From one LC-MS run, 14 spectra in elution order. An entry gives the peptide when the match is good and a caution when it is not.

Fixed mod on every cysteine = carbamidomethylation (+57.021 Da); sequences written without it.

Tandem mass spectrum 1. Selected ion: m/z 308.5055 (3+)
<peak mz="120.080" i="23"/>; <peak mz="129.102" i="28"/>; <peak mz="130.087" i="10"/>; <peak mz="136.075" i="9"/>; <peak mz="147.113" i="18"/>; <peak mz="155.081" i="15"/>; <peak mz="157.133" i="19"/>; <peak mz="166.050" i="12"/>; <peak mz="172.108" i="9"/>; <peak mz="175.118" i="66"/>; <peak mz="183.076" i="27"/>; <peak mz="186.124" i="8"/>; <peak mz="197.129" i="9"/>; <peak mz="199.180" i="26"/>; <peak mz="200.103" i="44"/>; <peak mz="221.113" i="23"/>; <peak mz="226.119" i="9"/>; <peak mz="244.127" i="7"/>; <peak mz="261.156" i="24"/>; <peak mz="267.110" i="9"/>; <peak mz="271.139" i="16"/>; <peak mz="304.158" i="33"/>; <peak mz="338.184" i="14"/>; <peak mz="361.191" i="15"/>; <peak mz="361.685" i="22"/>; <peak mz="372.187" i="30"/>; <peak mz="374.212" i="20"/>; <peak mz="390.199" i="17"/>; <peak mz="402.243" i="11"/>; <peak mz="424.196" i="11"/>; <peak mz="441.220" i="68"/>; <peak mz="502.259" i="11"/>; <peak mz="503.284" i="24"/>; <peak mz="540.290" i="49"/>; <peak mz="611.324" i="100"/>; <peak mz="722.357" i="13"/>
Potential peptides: unassigned

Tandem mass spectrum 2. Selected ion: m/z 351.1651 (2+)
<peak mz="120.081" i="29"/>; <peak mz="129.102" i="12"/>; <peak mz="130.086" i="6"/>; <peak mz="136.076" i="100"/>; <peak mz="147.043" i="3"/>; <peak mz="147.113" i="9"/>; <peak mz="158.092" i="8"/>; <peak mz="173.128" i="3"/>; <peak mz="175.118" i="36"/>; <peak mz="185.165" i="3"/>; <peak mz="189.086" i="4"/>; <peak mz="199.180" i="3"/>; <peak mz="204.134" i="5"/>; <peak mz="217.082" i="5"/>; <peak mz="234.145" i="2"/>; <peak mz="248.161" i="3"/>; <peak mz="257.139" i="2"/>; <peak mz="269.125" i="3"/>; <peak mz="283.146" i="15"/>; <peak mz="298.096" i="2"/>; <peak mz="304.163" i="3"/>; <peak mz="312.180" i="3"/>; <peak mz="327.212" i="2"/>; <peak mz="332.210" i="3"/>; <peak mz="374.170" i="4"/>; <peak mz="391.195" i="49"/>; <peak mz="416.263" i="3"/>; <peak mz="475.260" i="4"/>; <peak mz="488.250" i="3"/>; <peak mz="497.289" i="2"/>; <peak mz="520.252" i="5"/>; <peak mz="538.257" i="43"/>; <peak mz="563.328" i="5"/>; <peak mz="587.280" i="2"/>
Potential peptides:
  GGPADER | low, 45%
Matched peaks: y1 = 175.118, b4 = 283.146, y1-NH3 = 158.092, y2 = 304.163, y5 = 587.280

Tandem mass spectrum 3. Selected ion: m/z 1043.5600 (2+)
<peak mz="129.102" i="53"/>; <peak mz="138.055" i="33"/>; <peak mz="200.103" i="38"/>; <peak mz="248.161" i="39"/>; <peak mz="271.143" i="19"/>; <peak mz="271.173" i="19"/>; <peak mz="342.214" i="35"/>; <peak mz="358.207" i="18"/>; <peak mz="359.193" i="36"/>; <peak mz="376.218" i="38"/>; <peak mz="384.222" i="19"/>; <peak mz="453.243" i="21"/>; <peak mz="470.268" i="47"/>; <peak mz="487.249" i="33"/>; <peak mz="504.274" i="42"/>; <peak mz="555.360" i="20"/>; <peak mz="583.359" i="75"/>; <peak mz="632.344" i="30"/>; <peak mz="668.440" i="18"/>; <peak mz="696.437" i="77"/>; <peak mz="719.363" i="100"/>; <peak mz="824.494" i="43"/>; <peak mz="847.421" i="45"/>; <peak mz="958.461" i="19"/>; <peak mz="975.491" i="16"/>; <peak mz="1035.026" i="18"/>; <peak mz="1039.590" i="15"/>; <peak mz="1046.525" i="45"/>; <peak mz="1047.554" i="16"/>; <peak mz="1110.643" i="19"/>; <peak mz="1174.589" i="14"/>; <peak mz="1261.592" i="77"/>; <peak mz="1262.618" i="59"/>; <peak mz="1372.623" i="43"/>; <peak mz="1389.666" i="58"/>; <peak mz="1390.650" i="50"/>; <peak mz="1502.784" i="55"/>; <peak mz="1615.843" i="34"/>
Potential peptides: no confident match

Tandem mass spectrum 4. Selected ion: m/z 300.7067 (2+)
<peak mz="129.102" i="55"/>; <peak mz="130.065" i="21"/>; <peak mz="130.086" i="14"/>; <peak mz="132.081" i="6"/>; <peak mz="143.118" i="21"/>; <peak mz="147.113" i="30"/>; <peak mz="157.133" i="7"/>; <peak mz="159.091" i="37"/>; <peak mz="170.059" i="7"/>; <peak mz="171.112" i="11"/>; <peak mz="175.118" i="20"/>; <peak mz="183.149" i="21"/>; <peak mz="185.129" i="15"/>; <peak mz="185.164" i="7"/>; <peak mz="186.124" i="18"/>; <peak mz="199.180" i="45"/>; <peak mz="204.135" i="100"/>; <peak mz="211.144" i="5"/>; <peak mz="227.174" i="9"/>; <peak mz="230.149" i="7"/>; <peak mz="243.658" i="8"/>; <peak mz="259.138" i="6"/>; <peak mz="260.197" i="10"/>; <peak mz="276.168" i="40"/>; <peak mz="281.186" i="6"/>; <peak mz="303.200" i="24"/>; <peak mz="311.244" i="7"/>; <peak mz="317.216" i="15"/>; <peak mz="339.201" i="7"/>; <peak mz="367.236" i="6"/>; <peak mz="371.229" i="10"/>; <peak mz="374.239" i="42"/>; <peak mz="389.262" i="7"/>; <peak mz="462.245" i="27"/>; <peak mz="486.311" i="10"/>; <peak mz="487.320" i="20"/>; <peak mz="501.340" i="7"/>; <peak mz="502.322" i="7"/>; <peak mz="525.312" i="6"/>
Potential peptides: no confident match

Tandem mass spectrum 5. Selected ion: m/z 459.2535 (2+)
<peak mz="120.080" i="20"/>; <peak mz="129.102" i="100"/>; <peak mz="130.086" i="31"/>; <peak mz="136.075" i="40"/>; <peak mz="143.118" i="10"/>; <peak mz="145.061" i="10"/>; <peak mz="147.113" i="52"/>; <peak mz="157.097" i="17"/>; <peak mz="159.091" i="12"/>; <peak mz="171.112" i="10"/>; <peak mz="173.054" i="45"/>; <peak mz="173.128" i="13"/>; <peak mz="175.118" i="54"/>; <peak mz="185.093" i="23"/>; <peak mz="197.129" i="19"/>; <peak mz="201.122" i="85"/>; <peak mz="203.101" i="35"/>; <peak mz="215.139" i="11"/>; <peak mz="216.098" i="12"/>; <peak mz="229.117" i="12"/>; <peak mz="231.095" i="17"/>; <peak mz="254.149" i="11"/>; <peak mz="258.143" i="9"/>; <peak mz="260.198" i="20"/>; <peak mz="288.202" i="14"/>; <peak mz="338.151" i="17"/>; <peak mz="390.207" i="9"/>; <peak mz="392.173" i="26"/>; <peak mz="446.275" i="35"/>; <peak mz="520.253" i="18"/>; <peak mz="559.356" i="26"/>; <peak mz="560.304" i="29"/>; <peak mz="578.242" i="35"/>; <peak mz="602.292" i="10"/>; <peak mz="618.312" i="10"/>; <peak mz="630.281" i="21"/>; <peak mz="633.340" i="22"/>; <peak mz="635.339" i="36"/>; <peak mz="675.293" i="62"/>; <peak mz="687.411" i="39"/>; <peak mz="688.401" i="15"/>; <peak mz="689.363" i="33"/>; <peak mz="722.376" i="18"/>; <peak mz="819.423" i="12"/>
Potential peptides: no peptide assigned

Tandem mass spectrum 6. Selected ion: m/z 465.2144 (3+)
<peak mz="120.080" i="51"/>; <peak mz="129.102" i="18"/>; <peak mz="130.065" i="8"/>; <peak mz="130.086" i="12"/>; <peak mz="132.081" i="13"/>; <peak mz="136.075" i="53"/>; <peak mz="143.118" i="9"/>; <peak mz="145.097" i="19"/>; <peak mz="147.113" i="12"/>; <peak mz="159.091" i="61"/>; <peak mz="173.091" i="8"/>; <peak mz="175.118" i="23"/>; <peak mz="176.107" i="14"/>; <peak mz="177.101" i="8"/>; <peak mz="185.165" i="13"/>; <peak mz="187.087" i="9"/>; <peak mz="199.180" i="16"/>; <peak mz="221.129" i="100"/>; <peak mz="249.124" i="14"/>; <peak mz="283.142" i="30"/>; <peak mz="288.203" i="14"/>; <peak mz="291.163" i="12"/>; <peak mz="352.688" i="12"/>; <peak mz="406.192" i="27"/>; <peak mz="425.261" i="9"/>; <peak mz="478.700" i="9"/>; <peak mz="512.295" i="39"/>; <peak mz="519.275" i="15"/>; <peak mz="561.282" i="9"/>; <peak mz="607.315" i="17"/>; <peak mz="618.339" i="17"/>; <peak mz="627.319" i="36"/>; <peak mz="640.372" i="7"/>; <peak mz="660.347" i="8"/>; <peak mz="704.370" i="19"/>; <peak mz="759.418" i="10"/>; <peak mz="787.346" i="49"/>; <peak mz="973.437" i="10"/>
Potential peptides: unknown

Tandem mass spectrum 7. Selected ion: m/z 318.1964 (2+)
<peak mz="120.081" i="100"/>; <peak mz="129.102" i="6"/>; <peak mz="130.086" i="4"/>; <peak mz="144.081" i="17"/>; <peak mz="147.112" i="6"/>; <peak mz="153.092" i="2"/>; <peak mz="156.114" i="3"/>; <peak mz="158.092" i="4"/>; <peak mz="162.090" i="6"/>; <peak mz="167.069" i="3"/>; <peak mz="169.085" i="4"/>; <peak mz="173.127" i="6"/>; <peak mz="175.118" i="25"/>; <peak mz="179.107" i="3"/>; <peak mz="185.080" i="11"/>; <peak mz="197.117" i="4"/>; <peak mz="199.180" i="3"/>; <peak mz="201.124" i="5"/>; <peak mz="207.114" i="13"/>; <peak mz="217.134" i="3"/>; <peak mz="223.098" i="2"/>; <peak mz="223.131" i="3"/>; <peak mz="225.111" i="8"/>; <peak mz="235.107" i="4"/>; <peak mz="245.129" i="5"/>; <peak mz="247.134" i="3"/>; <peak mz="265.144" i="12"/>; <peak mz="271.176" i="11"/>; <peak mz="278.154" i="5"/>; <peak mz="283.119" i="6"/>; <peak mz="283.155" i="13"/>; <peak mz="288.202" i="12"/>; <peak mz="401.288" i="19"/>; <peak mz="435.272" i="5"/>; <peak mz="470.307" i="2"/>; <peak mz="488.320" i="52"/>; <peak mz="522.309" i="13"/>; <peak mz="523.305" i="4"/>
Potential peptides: unknown

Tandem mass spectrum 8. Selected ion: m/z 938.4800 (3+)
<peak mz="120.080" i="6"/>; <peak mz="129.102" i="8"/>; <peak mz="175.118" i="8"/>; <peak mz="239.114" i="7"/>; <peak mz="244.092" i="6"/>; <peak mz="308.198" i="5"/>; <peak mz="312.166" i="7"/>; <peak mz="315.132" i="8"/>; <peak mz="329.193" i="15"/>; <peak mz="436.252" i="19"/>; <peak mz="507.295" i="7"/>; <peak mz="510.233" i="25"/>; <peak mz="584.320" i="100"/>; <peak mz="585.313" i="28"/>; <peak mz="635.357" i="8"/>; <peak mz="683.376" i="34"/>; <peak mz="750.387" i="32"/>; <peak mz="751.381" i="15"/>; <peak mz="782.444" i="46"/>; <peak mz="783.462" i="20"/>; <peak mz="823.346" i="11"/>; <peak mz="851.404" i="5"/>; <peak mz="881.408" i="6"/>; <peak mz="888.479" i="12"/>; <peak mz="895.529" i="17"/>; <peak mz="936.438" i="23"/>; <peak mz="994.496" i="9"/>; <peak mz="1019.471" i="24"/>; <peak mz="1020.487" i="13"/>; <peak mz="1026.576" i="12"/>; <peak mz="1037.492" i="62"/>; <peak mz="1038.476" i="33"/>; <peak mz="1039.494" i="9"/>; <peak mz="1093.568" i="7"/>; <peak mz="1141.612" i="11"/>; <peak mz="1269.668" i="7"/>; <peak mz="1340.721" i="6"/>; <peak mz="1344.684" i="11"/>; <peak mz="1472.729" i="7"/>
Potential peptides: no confident match

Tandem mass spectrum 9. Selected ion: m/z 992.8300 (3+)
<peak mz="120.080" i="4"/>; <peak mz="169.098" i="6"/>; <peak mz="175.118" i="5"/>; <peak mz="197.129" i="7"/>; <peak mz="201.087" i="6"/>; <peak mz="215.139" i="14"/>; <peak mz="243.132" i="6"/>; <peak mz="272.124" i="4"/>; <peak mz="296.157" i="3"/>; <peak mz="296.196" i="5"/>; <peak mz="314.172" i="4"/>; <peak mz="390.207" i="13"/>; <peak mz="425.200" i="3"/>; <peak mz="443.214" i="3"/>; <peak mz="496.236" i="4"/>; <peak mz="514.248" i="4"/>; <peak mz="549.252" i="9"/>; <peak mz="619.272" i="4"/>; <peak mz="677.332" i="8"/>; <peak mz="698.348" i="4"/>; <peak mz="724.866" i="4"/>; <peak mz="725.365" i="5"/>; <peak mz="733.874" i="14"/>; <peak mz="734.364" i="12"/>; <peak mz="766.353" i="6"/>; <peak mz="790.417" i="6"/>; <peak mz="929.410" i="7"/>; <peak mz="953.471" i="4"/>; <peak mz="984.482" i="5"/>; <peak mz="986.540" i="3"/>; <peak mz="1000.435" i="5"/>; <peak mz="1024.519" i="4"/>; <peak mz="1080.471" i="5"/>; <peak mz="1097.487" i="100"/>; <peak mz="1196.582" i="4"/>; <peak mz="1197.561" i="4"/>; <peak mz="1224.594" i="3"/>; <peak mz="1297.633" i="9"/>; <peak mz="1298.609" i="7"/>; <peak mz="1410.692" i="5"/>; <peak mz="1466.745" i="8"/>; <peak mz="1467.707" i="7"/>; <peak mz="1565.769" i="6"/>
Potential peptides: unknown

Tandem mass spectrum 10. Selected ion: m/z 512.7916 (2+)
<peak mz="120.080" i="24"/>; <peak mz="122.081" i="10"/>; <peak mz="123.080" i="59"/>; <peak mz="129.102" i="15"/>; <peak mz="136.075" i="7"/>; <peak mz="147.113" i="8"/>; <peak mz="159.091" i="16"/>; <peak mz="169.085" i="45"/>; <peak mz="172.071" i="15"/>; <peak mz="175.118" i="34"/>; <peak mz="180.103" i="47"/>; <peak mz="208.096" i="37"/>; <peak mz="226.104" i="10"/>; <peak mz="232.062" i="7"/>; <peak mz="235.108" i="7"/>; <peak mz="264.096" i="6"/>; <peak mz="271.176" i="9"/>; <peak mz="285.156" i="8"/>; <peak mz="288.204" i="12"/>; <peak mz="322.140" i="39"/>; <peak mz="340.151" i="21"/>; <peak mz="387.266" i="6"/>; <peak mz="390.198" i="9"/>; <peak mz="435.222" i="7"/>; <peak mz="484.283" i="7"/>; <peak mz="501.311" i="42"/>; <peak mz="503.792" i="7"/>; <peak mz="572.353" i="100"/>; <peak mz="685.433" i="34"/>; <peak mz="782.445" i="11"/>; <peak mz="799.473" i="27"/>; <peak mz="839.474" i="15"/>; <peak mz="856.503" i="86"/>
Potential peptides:
  [-17.0265]-QDLLNVLAR | low, 45%
Matched peaks: y5 = 572.353, b3-H2O = 322.140, y1 = 175.118, y6 = 685.433, b3 = 340.151, prec-H2O 2+ = 503.792, b4-H2O = 435.222

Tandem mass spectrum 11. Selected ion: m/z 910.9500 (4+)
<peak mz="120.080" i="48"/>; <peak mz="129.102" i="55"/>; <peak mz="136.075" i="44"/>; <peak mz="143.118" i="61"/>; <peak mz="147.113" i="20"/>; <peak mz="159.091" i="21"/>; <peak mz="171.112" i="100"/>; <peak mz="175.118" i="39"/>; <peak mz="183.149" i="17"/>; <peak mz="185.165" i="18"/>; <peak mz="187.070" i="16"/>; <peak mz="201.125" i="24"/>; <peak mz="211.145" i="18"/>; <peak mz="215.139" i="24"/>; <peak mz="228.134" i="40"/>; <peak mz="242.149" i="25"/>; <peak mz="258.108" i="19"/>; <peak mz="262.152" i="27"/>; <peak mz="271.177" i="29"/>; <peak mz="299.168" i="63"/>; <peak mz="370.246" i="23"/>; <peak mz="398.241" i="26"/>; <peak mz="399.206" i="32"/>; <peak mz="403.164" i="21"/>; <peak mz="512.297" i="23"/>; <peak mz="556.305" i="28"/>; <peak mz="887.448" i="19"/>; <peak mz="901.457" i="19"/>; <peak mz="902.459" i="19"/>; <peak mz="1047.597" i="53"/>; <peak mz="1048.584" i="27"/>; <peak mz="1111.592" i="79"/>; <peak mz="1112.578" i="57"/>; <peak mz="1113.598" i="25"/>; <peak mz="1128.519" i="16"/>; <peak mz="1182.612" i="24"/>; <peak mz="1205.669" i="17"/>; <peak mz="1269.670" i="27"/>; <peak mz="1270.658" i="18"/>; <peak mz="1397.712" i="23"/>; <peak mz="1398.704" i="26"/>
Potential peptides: no confident match

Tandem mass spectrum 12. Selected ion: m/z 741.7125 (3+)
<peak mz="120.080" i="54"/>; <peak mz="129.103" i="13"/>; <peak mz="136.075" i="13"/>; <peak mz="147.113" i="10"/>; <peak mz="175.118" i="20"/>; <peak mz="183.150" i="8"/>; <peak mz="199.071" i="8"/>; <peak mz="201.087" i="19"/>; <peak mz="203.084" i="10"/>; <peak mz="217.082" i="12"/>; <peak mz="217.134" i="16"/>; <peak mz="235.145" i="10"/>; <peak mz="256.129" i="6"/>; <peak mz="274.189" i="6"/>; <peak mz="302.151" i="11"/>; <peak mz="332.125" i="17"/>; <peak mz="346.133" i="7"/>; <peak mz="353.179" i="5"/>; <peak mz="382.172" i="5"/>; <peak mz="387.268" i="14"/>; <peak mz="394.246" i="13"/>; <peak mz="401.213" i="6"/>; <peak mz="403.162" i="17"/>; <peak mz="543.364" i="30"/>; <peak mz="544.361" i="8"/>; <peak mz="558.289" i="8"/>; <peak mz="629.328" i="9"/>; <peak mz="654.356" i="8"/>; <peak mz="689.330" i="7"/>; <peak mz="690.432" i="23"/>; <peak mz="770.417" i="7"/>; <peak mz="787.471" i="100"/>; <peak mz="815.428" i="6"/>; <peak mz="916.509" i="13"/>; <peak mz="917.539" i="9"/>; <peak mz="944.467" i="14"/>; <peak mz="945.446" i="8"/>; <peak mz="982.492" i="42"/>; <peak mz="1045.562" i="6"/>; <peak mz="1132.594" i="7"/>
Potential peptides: not identified

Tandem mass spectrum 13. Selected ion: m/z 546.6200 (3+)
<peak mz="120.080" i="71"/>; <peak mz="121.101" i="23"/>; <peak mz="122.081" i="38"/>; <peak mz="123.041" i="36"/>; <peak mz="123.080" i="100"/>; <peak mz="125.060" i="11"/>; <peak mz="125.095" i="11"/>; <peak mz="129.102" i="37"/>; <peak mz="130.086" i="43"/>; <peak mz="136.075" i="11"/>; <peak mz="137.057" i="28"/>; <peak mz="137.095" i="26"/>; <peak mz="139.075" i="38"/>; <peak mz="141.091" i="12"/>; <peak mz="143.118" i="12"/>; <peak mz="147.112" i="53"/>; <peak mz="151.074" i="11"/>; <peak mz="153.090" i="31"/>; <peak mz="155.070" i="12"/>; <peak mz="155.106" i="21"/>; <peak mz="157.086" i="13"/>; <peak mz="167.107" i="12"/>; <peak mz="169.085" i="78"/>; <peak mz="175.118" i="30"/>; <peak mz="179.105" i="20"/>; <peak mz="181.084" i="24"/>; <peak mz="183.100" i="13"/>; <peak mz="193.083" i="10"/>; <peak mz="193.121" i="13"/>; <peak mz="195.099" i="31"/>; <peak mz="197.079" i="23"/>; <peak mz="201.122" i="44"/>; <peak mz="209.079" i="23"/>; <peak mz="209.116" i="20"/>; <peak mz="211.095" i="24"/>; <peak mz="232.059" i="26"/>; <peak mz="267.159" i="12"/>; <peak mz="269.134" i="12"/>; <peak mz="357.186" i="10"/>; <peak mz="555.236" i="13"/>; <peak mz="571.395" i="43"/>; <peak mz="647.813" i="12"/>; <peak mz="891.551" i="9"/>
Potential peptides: unidentified

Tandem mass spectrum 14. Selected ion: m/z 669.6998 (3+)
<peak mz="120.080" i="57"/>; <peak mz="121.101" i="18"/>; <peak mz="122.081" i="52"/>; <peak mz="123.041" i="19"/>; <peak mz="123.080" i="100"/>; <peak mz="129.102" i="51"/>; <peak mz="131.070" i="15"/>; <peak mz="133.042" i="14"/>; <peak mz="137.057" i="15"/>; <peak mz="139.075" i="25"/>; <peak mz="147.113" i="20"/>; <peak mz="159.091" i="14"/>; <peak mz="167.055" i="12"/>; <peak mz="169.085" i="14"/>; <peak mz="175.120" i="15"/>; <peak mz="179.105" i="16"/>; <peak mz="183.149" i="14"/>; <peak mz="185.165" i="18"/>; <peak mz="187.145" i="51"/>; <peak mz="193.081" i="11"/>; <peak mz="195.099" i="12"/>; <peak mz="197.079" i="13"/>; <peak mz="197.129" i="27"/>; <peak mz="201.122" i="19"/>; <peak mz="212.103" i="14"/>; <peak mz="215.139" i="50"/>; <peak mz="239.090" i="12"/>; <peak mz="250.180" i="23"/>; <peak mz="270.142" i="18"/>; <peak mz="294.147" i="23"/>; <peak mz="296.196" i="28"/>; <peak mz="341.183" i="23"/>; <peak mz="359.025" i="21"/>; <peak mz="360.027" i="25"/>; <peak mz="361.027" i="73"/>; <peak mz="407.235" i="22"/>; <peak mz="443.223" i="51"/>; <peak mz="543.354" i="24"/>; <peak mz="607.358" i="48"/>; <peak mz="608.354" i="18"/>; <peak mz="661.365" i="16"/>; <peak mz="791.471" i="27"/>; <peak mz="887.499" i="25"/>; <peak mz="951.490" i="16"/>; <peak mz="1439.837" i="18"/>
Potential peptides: no confident match

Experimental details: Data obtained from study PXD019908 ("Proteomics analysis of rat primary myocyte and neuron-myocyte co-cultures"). The sample was obtained from Rattus norvegicus. Digested with trypsin. Spectra from Q Exactive.